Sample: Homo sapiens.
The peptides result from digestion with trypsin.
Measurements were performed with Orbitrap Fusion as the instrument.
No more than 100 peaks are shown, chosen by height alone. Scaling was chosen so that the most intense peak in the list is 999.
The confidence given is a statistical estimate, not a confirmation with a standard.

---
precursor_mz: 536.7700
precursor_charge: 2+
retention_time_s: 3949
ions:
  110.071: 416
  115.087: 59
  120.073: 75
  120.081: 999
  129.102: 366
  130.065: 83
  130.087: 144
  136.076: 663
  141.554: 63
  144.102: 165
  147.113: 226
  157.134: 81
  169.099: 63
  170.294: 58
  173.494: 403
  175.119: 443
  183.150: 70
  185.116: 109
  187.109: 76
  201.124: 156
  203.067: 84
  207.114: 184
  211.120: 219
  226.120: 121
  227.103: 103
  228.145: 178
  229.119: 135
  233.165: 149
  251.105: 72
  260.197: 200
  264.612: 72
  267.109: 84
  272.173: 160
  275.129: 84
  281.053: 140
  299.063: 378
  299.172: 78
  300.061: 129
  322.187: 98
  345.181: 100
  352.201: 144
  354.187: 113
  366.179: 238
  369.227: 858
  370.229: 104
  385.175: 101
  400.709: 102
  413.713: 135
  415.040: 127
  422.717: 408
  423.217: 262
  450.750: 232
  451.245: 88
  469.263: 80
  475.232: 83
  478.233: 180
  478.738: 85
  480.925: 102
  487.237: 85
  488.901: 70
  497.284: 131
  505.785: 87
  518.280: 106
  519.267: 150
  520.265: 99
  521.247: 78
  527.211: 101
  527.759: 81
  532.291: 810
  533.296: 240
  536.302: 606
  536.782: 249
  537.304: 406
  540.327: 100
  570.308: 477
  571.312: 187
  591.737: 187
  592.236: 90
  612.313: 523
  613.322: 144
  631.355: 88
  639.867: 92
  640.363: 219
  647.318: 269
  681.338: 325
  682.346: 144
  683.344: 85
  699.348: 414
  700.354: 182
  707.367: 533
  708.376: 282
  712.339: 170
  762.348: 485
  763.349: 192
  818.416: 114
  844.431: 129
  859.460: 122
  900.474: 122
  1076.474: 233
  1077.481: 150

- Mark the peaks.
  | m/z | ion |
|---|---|
| 175.119 | y1 |
| 322.187 | y2 |
| 469.263 | y3 |
| 570.308 | y4 |
| 707.367 | y5 |
| 354.187 | y5++ |
| 844.431 | y6 |
| 422.717 | y6++ |
| 487.237 | y7++ |
| 229.119 | b2 |
| 366.179 | b3 |
| 451.245 | y3-H2O |
| 345.181 | y5-H2O++ |
| 413.713 | y6-H2O++ |
| 478.233 | y7-H2O++ |
| 201.124 | a2 |
| 527.759 | prec-H2O++ |
| 110.071 | H immonium |
| 120.081 | F immonium |
| 423.217 | y6++ 13C |
| 478.738 | y7-H2O++ 13C |
| 571.312 | y4 13C |
| 708.376 | y5 13C |

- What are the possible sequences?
  VEHHTFFR - near certain, 99%